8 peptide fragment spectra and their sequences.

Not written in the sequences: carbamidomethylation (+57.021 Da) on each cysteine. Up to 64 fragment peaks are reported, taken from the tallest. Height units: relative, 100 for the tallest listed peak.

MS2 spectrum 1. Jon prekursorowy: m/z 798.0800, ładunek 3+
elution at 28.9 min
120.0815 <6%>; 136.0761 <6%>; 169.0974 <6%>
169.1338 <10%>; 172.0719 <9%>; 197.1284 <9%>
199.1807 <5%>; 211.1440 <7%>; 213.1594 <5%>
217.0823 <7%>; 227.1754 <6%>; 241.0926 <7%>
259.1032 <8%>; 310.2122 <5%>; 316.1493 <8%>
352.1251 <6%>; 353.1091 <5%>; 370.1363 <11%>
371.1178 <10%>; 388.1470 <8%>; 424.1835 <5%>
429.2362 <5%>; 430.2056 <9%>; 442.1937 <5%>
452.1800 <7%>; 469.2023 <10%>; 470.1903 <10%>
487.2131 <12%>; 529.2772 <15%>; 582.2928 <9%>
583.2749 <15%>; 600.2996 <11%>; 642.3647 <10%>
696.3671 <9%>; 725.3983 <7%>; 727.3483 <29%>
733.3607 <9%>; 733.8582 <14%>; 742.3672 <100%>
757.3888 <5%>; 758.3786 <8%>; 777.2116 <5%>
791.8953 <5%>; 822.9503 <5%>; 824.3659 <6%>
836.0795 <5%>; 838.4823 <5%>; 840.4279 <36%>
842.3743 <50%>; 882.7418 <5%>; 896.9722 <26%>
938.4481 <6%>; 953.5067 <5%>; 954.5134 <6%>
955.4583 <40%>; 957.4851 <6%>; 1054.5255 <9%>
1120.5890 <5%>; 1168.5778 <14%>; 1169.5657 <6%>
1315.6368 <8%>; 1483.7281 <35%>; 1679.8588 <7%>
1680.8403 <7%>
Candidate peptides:
1. GNSEVILPVPAFNVIN[+0.9840]GGSHAGNK [confident, 99%]
Cleavages seen: 14 of 23
Order not fixed by the main ion series: G1-N2, P10-A11, G17-K24
Fragment ions: [(120.08, "immonium F"), (169.10, "PA internal"), (169.13, "PV-CO internal"), (172.07, "b2"), (197.13, "PV internal"), (199.18, "IL-CO internal"), (211.14, "LP internal"), (213.16, "VI internal"), (217.08, "SE internal"), (227.18, "IL internal"), (241.09, "b3-H2O"), (259.10, "b3"), (310.21, "LPV internal"), (316.15, "SEV internal"), (370.14, "b4-H2O"), (371.12, "b4-NH3"), (388.15, "b4"), (429.24, "SEVI internal"), (430.21, "PAFN internal"), (469.20, "b5-H2O"), (470.19, "b5-NH3"), (487.21, "b5"), (529.28, "PAFNV internal"), (582.29, "b6-H2O"), (583.27, "b6-NH3"), (600.30, "b6"), (642.36, "PAFNVI internal"), (727.35, "y8"), (733.36, "y15-H2O 2+"), (733.86, "y15-NH3 2+"), (742.37, "y15 2+"), (791.90, "y16 2+"), (824.37, "y9-H2O"), (840.43, "y17 2+"), (842.37, "y9"), (896.97, "y18 2+"), (953.51, "y19 2+"), (955.46, "y10"), (1054.53, "y11"), (1168.58, "y12"), (1315.64, "y13"), (1483.73, "y15"), (1679.86, "y17")]

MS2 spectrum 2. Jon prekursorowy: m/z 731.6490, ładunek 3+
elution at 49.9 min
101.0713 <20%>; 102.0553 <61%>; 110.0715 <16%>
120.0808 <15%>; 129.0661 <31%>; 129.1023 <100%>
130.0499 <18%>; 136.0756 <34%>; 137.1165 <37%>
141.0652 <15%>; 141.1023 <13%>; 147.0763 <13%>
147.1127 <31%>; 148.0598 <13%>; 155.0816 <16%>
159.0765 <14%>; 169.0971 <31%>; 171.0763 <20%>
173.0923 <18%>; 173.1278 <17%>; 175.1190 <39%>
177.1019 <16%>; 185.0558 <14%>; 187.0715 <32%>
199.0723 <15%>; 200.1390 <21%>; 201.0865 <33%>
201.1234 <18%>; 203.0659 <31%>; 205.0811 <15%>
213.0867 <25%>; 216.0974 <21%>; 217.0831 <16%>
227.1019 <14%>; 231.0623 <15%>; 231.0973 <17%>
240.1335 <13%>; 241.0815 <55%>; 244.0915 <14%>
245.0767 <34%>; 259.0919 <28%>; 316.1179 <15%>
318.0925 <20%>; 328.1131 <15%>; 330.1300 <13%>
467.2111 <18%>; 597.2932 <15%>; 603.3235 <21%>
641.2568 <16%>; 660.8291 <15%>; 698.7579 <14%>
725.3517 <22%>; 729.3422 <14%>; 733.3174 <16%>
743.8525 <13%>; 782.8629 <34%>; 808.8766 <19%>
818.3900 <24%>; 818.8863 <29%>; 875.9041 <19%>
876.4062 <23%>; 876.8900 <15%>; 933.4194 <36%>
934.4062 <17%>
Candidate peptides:
1. [-17.0265]-QESDDADEDYGRDSGPPTKK [fairly confident, 90%]
Cleavages seen: 9 of 19
Order not fixed by the main ion series: Q1-E2, Y10-K19
Fragment ions: [(101.07, "immonium Q"), (102.06, "immonium E"), (129.10, "y1-H2O"), (136.08, "immonium Y"), (147.11, "y1"), (213.09, "a2"), (241.08, "b2"), (318.09, "SDD internal"), (328.11, "b3"), (603.32, "y11 2+"), (660.83, "y12 2+"), (725.35, "y13 2+"), (782.86, "y14 2+"), (818.39, "y15 2+"), (818.89, "y15 2+ isotope"), (875.90, "y16 2+"), (876.41, "y16 2+ isotope"), (933.42, "y17 2+")]

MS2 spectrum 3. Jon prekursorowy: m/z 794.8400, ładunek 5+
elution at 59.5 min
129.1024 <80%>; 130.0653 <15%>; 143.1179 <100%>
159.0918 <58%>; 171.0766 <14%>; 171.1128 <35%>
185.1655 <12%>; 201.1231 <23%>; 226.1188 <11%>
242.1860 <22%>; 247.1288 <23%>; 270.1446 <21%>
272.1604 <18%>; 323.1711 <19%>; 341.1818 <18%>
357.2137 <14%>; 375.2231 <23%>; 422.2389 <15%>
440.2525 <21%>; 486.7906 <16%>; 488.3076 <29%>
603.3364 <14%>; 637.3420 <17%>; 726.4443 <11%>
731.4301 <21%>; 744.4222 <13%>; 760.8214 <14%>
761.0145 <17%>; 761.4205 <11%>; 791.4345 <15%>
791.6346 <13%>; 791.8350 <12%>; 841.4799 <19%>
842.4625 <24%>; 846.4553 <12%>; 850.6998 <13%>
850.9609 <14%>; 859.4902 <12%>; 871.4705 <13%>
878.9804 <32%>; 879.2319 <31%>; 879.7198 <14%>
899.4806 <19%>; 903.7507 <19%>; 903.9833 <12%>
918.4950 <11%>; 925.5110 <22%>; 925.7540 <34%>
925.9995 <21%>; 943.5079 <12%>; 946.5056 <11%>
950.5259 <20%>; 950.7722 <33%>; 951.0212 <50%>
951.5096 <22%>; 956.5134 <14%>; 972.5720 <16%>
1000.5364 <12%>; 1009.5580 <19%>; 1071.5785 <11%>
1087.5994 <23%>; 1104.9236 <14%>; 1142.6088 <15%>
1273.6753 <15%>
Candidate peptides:
1. GLTSVINQKLKDDEVAQLKKSADTLWDIQKDLKDL at M+1 [fairly confident, 90%]
Cleavages seen: 11 of 34
Order not fixed by the main ion series: G1-L2, S4-L25, D34-L35
Fragment ions: [(143.12, "a2"), (159.09, "immonium W"), (171.11, "b2"), (247.13, "y2"), (272.16, "b3"), (341.18, "b4-H2O"), (357.21, "y3-H2O"), (375.22, "y3"), (440.25, "b5-H2O"), (486.79, "y8 2+"), (488.31, "y4"), (603.34, "y5"), (637.34, "y10 2+"), (731.43, "y6"), (841.48, "y7-H2O"), (842.46, "y7-NH3"), (859.49, "y7"), (972.57, "y8"), (1000.54, "y17-NH3 2+"), (1087.60, "y9"), (1273.68, "y10")]

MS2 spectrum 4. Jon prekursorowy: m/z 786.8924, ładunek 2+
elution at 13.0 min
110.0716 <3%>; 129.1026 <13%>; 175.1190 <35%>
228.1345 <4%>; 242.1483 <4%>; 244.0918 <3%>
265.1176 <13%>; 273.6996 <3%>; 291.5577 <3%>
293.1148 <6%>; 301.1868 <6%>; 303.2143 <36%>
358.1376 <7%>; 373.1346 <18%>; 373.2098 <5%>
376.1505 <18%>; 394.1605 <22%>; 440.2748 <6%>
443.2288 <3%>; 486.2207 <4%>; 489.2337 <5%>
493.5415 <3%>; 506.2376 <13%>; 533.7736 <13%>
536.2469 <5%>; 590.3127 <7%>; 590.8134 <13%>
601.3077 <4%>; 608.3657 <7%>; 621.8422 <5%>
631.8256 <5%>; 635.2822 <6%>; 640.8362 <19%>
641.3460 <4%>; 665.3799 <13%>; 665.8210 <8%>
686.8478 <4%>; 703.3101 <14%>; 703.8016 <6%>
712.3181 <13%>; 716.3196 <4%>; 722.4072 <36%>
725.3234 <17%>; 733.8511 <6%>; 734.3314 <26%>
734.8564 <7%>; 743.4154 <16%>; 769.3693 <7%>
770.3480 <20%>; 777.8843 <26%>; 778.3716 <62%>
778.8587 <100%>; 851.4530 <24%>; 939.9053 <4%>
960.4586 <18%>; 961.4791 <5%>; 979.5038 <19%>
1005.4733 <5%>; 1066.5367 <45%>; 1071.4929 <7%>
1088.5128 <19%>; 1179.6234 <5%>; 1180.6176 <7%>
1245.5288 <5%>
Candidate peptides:
1. EYTLSQEGGPAHKR [confident, 99%]
Cleavages seen: 11 of 13
Order not fixed by the main ion series: E1-Y2, P10-A11
Fragment ions: [(110.07, "immonium H"), (175.12, "y1"), (244.09, "EGG internal"), (265.12, "a2"), (293.11, "b2"), (303.21, "y2"), (376.15, "b3-H2O"), (394.16, "b3"), (440.27, "y3"), (489.23, "b4-H2O"), (533.77, "y10 2+"), (590.31, "y11 2+"), (608.37, "y5"), (631.83, "y12-H2O 2+"), (640.84, "y12 2+"), (665.38, "y6"), (722.41, "y7"), (777.88, "prec-H2O 2+"), (778.37, "prec-NH3 2+"), (851.45, "y8"), (961.48, "y9-H2O"), (979.50, "y9"), (1066.54, "y10"), (1179.62, "y11"), (1180.62, "y11 isotope")]

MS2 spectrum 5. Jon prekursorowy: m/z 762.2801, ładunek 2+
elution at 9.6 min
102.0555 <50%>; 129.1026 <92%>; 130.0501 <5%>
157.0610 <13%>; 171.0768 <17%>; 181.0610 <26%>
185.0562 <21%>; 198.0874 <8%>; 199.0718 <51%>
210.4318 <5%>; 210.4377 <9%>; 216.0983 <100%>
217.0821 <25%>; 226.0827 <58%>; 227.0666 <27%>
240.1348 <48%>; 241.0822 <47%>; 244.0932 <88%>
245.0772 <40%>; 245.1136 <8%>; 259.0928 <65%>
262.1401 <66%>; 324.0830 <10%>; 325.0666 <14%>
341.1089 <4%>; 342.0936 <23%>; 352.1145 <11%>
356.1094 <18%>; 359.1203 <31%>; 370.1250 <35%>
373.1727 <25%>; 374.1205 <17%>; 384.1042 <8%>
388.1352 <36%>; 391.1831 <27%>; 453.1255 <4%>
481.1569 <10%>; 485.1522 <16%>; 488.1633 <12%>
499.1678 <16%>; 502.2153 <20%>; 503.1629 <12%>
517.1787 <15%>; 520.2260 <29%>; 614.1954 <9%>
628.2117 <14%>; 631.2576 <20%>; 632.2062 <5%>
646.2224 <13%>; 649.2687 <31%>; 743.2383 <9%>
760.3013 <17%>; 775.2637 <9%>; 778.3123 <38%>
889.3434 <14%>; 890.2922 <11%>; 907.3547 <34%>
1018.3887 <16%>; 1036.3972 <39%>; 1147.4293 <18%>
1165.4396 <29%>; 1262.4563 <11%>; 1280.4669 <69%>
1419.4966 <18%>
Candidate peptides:
1. NEDEEEEEEEKD [confident, 99%]
Cleavages seen: 9 of 11
Order not fixed by the main ion series: N1-E2, K11-D12
Fragment ions: [(102.06, "immonium E"), (216.10, "a2"), (217.08, "ED-CO internal"), (226.08, "b2-H2O"), (227.07, "b2-NH3"), (241.08, "EE-H2O internal"), (244.09, "b2"), (245.08, "ED internal"), (245.11, "y2-NH3"), (259.09, "EE internal"), (262.14, "y2"), (341.11, "b3-H2O"), (342.09, "b3-NH3"), (356.11, "EDE-H2O internal"), (359.12, "b3"), (370.13, "EEE-H2O internal"), (373.17, "y3-H2O"), (374.12, "EDE internal"), (388.14, "EEE internal"), (391.18, "y3"), (488.16, "b4"), (502.22, "y4-H2O"), (503.16, "EDEE internal"), (517.18, "EEEE internal"), (520.23, "y4"), (631.26, "y5-H2O"), (649.27, "y5"), (760.30, "y6-H2O"), (778.31, "y6"), (889.34, "y7-H2O"), (907.35, "y7"), (1018.39, "y8-H2O"), (1036.40, "y8"), (1147.43, "y9-H2O"), (1165.44, "y9"), (1262.46, "y10-H2O"), (1280.47, "y10")]

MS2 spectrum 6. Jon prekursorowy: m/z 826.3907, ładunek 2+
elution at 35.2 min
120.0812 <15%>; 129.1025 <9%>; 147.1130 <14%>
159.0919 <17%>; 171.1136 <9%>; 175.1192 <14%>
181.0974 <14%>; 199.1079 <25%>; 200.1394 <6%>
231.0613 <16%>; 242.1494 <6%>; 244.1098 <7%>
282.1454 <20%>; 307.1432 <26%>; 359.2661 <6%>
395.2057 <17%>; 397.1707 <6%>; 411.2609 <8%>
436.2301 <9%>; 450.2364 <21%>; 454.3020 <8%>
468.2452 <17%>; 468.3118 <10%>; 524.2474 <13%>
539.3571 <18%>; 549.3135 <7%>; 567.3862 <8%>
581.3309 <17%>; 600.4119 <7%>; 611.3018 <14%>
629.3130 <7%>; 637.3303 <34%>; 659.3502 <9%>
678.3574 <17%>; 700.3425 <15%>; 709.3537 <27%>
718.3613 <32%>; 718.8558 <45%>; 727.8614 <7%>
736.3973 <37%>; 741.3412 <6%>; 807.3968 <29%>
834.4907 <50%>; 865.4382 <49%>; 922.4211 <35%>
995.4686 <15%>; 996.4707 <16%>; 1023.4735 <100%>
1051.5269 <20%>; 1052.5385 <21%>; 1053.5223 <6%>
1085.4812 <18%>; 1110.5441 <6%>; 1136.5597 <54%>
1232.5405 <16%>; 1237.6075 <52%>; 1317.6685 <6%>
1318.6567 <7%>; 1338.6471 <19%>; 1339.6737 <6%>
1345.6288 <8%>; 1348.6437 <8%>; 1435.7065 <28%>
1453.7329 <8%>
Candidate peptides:
1. TDPTTLTDEEINRF [confident, 99%]
Cleavages seen: 10 of 13
Order not fixed by the main ion series: T1-D2, N12-F14
Fragment ions: [(120.08, "immonium F"), (397.17, "b4-H2O"), (436.23, "y3"), (549.31, "y4"), (611.30, "b6-H2O"), (629.31, "b6"), (678.36, "y5"), (709.35, "y12-H2O 2+"), (718.36, "y12 2+"), (807.40, "y6"), (922.42, "y7"), (1023.47, "y8"), (1136.56, "y9"), (1237.61, "y10"), (1338.65, "y11"), (1435.71, "y12")]

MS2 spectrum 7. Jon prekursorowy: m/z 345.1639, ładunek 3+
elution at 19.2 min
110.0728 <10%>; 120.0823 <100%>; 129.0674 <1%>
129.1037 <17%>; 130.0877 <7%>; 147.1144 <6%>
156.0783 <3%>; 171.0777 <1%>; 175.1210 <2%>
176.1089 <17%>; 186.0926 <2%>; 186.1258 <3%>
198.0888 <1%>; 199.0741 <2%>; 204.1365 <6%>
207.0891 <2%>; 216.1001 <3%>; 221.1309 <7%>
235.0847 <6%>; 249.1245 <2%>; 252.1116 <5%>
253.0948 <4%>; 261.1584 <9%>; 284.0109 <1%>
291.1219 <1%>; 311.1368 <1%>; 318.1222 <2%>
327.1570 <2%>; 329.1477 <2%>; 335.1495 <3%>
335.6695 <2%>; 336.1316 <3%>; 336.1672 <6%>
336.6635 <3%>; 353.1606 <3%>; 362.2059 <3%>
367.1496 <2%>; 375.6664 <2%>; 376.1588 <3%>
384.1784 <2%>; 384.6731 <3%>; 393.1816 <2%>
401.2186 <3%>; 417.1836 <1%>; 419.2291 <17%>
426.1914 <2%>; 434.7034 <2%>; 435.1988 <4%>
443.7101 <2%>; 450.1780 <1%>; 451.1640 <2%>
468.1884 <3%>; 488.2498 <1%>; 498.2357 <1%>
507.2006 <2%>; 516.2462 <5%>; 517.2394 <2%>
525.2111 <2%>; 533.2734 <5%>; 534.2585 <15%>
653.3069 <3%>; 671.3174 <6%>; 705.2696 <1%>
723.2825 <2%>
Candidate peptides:
1. FTNHN[+0.9840]GTGGK [confident, 99%]
Cleavages seen: 9 of 9
Order not fixed by the main ion series: none
Fragment ions: [(110.07, "immonium H"), (120.08, "immonium F"), (129.10, "y1-H2O"), (130.09, "y1-NH3"), (147.11, "y1"), (186.13, "y2-H2O"), (198.09, "TN-H2O internal"), (204.14, "y2"), (216.10, "TN internal"), (221.13, "a2"), (249.12, "b2"), (252.11, "NH internal"), (253.09, "HN[+0.9840] internal"), (261.16, "y3"), (327.16, "y7-H2O 2+"), (335.15, "TNH-H2O internal"), (336.17, "y7 2+"), (353.16, "TNH internal"), (362.21, "y4"), (384.18, "y8-H2O 2+"), (384.67, "y8-NH3 2+"), (393.18, "y8 2+"), (401.22, "y5-H2O"), (419.23, "y5"), (434.70, "y9-H2O 2+"), (435.20, "y9-NH3 2+"), (443.71, "y9 2+"), (468.19, "TNHN[+0.9840] internal"), (516.25, "y6-H2O"), (534.26, "y6"), (653.31, "y7-H2O"), (671.32, "y7")]

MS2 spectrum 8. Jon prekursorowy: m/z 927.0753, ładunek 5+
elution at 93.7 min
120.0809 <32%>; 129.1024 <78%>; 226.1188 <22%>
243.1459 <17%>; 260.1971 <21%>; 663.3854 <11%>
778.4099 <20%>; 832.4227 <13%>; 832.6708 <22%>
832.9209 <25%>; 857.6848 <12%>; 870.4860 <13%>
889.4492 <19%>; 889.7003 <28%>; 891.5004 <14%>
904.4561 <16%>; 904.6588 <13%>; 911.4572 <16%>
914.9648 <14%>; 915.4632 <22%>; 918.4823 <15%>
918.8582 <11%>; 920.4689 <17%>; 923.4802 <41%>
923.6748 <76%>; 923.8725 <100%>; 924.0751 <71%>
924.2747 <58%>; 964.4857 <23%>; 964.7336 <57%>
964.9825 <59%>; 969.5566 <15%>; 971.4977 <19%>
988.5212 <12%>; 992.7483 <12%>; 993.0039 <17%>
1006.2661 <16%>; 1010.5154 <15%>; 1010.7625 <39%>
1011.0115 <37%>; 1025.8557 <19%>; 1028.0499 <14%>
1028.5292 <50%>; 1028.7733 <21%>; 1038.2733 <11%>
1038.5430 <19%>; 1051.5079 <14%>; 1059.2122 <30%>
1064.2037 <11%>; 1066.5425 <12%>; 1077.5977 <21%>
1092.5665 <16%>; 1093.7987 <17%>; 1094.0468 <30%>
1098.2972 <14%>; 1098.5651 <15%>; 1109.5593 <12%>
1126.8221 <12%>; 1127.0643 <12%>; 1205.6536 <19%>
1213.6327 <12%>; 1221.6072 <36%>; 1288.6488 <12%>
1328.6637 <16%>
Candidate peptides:
1. KLQIQCVVEDDKVGTDLLEEEITKFEEHVQSVDIAAFNKI at M+1 [fairly confident, 90%]
Cleavages seen: 17 of 39
Order not fixed by the main ion series: K1-V7, E9-D10, K12-V13, G14-D16, T23-H28, S31-V32, D33-I34, A35-N38, K39-I40
Fragment ions: [(120.08, "immonium F"), (260.20, "y2"), (663.39, "y6"), (778.41, "b13 2+"), (870.49, "b7"), (891.50, "y8"), (914.96, "b16 2+"), (915.46, "y16-NH3 2+"), (923.48, "prec-NH3 5+"), (923.67, "prec-NH3 5+ isotope"), (923.87, "prec-NH3 5+ 2nd isotope"), (924.08, "prec-NH3 5+ 3rd isotope"), (969.56, "b8"), (971.50, "b17 2+"), (1025.86, "y27 3+"), (1028.05, "b18 2+"), (1038.54, "y18 2+"), (1077.60, "y10"), (1092.57, "b19 2+"), (1109.56, "b28 3+"), (1205.65, "y11"), (1213.63, "b10"), (1221.61, "b21 2+"), (1288.65, "y22 2+"), (1328.66, "b11")]

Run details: Material from Homo sapiens was analysed. Precursors were fragmented using HCD.